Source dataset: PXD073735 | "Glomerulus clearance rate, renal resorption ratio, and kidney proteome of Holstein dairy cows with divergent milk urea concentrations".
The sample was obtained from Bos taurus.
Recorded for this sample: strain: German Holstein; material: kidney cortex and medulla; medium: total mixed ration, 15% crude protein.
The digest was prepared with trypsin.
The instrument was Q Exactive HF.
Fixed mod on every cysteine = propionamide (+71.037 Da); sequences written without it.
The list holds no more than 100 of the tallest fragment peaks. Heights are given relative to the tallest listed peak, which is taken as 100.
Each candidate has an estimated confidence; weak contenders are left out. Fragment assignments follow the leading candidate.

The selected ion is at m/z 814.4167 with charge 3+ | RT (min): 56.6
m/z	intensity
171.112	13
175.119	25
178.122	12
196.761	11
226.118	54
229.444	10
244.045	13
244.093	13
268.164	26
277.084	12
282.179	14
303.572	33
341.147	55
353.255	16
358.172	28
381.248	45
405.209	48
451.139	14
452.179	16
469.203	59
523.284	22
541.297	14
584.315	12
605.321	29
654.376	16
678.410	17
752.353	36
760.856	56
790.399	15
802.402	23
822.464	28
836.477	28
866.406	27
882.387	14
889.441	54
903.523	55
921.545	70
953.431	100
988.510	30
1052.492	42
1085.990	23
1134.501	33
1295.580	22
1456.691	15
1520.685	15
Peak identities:
175.119	y1
405.209	y3
605.321	y5
752.353	y6
866.406	y7
953.431	y8
1052.492	y9
1295.580	y11
1520.685	y13
760.856	y13 2+
282.179	b3
381.248	b4
678.410	b7
822.464	b9
921.545	b10
802.402	y7-CH4SO
1456.691	y13-CH4SO
903.523	b10-H2O
353.255	a4
171.112	int(AV)
226.118	int(PQ)
244.093	int(QD)
268.164	int(PAV)
469.203	int(PQDQ)
541.297	int(PTVGSV)
Best match: LPAVPTVGSVPQDQVSNM(ox)SITER [99%]
Modified residues: oxidation on M18
Elemental formula: C103H173N29O37S
Monoisotopic mass: 2440.2268 Da
Precursor error: +0.6 ppm
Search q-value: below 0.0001
Source protein: Lipopolysaccharide-responsive and beige-like anchor protein (LRBA, A0A3Q1MGD3)
Location: 1777-1799
Order not shown by the fragments: L1-A3, P5-V7, G8-S9, P11-Q12, D13-Q14, S19-I20, T21-E22